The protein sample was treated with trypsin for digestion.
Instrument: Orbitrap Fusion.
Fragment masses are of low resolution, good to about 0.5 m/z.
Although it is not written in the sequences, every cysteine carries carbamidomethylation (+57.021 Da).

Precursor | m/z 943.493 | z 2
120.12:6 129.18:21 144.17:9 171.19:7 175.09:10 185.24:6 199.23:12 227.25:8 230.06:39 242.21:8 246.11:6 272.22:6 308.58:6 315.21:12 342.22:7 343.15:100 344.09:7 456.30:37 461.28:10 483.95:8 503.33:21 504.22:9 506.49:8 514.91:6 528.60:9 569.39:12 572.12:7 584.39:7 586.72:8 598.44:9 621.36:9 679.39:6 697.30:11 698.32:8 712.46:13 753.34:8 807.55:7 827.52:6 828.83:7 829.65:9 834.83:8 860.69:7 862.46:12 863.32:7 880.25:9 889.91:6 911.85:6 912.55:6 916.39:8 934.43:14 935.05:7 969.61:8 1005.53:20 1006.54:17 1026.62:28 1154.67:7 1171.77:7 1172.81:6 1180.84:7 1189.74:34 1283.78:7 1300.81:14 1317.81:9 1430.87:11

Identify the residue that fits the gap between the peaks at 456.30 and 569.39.
Gap of 113.09 observed, consistent with residue mass 113.08 for leucine or isoleucine (L/I).

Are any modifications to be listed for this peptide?
No, nothing to report.

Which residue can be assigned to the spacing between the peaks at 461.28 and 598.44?
The observed gap, 137.16, agrees with the residue mass of histidine (H), 137.06.

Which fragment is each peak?
y1-18 129.18, b2 230.06, y2 246.11, a3 315.21, y3-18 342.22, b3 343.15, b4 456.30, y4 461.28, b5 569.39, y5 598.44, b6-18 679.39, b6 697.30, y6 712.46, y7-18 807.55, b7 860.69, y8 912.55, prec-18^2 934.43, y9 969.61, y10 1026.62, y11-18 1171.77, y11-18 13C 1172.81, y11 1189.74, y12-17 1300.81, y12 1317.81, y13 1430.87

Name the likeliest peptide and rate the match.
NDIIIQYGGSINHTNVK - firm

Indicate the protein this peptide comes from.
Triosephosphate isomerase (tpiA, P57393), residues 204 to 220.

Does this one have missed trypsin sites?
No.

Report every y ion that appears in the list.
y2, y4, y5, y6, y8, y9, y10, y11, y12 and y13.

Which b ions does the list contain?
b2, b3, b4, b5, b6 and b7.